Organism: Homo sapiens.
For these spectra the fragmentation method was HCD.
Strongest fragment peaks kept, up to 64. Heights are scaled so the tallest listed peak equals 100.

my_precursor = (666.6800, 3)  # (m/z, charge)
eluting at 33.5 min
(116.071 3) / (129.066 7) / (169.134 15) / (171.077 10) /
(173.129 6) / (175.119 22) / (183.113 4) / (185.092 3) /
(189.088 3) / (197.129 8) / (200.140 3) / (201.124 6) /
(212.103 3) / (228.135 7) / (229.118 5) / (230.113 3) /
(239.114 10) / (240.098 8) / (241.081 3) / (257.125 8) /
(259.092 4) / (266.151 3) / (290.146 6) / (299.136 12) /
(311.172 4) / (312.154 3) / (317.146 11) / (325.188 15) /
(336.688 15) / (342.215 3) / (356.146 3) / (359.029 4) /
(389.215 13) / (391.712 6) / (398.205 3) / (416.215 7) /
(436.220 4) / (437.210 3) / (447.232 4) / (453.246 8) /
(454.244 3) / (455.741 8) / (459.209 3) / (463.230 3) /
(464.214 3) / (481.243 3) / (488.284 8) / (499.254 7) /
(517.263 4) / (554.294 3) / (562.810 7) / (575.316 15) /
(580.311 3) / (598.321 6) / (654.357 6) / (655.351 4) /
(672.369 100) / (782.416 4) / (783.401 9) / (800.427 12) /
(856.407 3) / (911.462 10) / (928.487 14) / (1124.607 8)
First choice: STQVTVEEPVQQPSVVDR
Posterior probability: 0.99
Could also be: none
Calculated mass: 1997.0065 Da | Precursor mass error: +5.8 ppm | Intensity explained: 86% | Bond coverage: 13 of 17 | Protein match: Perilipin-3 (PLIN3, O60664) | Taxon: Homo sapiens | Order not shown by the fragments: S1-T2, V6-E8, P9-V10
Fragment ions: y1 175.12, y2 290.15, y3 389.22, y4 488.28, y5 575.32, y6 672.37, y6++ 336.69, y7 800.43, y8 928.49, y10 1124.61, y10++ 562.81, b2 189.09, b3 317.15, b4 416.22, b5 517.26, y6-H2O 654.36, y7-H2O 782.42, y7-NH3 783.40, y7-H2O++ 391.71, y8-NH3 911.46, y8-H2O++ 455.74, y10-NH3++ 554.29, b2-H2O 171.08, b3-H2O 299.14, b4-H2O 398.21, b5-H2O 499.25, b6-H2O 598.32, b8-H2O 856.41, internal-PV-CO 169.13, internal-VT-CO 173.13, internal-VT-H2O 183.11, internal-PS 185.09, internal-PV 197.13, internal-QV-CO 200.14, internal-VT 201.12, internal-TQ-H2O 212.10, internal-QV 228.14, internal-VE 229.12, internal-TQ 230.11, internal-EE-H2O 241.08, internal-QQ 257.13, internal-EE 259.09, internal-PVQ 325.19, internal-EEP 356.15, internal-PVQQ 453.25, internal-TVEE 459.21